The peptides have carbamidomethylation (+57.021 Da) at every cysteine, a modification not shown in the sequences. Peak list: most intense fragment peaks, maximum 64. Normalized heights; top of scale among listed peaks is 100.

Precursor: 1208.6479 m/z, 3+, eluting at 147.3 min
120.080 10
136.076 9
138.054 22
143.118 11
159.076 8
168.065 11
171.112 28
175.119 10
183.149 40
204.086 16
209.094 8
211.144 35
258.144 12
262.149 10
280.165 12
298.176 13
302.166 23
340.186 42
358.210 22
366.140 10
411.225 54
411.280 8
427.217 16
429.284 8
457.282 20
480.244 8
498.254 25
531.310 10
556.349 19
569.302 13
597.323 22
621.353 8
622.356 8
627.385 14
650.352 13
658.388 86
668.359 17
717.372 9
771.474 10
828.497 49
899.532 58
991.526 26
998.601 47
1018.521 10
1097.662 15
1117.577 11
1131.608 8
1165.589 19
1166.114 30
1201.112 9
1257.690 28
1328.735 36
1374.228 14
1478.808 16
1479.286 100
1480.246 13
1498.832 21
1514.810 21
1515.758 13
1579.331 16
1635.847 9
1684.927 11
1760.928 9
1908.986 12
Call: VASPLEAPIFVVAPHSTFFDGIACVVAGLPSLVSR
Match confidence: 0.99
Modifications: only the fixed ones | Elemental formula: C168H263N41O46S | Calculated mass: 3622.9222 Da | Precursor error: -0.1 ppm | Bond coverage: 18 of 34 | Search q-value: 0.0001 | Protein: Lysophosphatidylcholine acyltransferase 2 (Lpcat2, Q8BYI6) | Residues whose order the peaks leave open: V1-A2, P4-E6, P8-V12, P14-F18, F19-D20, G21-I22, P30-V33
Fragment matches:
mz,ion
120.08,Imm-F
143.12,a2
159.08,int AS
171.11,b2
175.12,y1
183.15,int PL-CO
211.14,int PL
258.14,b3
262.15,y2
280.17,int SPL-H2O
298.18,int SPL
340.19,int PLE
358.21,int PIF
411.23,int PLEA
427.22,int SPLE
457.28,y4-NH3
556.35,int PIFVV
597.32,b6
627.39,int PIFVVA
650.35,b7-H2O
658.39,y6
668.36,b7
771.47,y7
828.50,y8
899.53,y9
998.60,y10
1097.66,y11
1165.59,y22 2+
1201.11,y23 2+
1257.69,y12
1328.74,y13
1478.81,y28 2+
1498.83,y15
1760.93,y17

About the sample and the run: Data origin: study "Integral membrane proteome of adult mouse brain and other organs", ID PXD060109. The sample derives from Mus musculus. Recorded for this sample: genotype: wild type; material: spleen; extract: integral membrane fraction (carbonate-extracted); time: adult. The proteins underwent trypsin digestion.